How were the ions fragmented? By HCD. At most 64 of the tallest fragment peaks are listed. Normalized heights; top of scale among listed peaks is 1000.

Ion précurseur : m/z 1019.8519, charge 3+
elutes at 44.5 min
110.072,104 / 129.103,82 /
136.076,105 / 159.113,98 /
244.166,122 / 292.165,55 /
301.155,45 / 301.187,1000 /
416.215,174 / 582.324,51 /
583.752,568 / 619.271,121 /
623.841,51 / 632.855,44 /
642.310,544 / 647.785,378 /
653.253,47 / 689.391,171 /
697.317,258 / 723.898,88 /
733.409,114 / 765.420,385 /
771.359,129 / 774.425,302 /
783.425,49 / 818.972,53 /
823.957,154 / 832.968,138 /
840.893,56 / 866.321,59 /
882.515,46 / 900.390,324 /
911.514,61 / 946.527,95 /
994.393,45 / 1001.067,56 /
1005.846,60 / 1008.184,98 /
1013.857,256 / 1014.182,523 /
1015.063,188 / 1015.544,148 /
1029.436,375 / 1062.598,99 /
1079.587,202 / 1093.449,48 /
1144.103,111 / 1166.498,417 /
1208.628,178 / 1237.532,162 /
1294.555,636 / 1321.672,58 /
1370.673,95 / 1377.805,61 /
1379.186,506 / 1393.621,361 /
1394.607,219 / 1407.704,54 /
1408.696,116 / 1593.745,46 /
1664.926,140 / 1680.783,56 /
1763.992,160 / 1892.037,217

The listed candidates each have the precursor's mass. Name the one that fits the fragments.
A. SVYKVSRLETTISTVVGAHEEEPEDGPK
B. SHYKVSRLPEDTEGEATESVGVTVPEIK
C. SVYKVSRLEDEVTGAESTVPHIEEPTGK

A, sequence SVYKVSRLETTISTVVGAHEEEPEDGPK.

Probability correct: 99%
Annotated peaks: {"244.166": "y(2)", "301.187": "y(3)", "416.215": "y(4)", "642.310": "y(6)", "771.359": "y(7)", "900.390": "y(8)", "1029.436": "y(9)", "1166.498": "y(10)", "583.752": "y(10)(2+)", "1237.532": "y(11)", "619.271": "y(11)(2+)", "1294.555": "y(12)", "647.785": "y(12)(2+)", "1393.621": "y(13)", "697.317": "y(13)(2+)", "1593.745": "y(15)", "1680.783": "y(16)", "840.893": "y(16)(2+)", "1062.598": "b(9)", "582.324": "b(10)(2+)", "632.855": "b(11)(2+)", "689.391": "b(12)(2+)", "783.425": "b(14)(2+)", "1664.926": "b(15)", "832.968": "b(15)(2+)", "1763.992": "b(16)", "1892.037": "b(18)", "946.527": "b(18)(2+)", "1015.063": "b(19)(2+)", "1079.587": "b(20)(2+)", "1144.103": "b(21)(2+)", "1208.628": "b(22)(2+)", "1321.672": "b(24)(2+)", "1379.186": "b(25)(2+)", "1407.704": "b(26)(2+)", "129.103": "y(1)-18", "623.841": "b(11)-18(2+)", "723.898": "b(13)-18(2+)", "774.425": "b(14)-18(2+)", "823.957": "b(15)-18(2+)", "1370.673": "b(25)-17(2+)", "159.113": "a(2)", "1013.857": "precursor-18(3+)", "1014.182": "precursor-17(3+)", "292.165": "internal-YK", "110.072": "imm. H", "136.076": "imm. Y"}